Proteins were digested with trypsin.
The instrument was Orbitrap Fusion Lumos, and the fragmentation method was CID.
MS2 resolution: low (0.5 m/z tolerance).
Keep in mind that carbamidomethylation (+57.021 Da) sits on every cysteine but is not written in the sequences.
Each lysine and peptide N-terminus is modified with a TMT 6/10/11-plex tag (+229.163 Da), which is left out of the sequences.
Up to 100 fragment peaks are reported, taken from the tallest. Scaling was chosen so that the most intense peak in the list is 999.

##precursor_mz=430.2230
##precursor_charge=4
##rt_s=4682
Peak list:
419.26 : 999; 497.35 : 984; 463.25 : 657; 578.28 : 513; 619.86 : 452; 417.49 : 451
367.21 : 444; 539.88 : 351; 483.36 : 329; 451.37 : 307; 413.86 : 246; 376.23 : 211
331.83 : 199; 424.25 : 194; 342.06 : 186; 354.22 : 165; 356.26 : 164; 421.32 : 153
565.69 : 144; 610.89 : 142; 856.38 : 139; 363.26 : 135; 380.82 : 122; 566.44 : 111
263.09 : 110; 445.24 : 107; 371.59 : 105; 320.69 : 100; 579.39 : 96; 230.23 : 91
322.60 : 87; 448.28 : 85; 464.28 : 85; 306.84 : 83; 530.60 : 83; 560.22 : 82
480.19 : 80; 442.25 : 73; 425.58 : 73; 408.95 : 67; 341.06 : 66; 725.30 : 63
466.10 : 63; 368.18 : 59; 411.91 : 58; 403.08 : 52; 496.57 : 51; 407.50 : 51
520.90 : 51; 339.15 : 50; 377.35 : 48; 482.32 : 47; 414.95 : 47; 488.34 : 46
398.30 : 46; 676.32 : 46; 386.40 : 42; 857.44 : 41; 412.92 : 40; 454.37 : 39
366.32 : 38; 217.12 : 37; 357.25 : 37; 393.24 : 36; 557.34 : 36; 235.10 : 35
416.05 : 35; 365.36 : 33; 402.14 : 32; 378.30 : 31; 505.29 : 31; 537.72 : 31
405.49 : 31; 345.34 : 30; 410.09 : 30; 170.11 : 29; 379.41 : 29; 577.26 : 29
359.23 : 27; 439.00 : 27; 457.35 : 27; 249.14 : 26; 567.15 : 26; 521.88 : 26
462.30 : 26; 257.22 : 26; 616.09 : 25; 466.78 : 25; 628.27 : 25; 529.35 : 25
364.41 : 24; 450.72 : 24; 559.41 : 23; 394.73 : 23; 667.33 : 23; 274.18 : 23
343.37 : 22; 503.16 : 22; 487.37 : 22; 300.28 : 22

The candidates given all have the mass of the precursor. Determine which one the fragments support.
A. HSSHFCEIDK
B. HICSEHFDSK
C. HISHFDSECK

Answer: B

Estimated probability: 99%
Assignments: 419.26 = b8+++, 497.35 = b6++, 463.25 = y2, 578.28 = y3, 619.86 = y8++, 367.21 = b1, 539.88 = y7++, 451.37 = y9+++, 376.23 = y1, 610.89 = y8-H2O++, 856.38 = b5, 363.26 = y4++, 380.82 = b7+++, 445.24 = y2-H2O, 320.69 = b3++, 579.39 = y3 M+1, 448.28 = b9+++, 464.28 = y2 M+1, 560.22 = y3-H2O, 480.19 = b2, 725.30 = y4, 368.18 = b1 M+1, 339.15 = a1, 377.35 = y1 M+1, 676.32 = y9++, 857.44 = b5 M+1, 462.30 = b2-H2O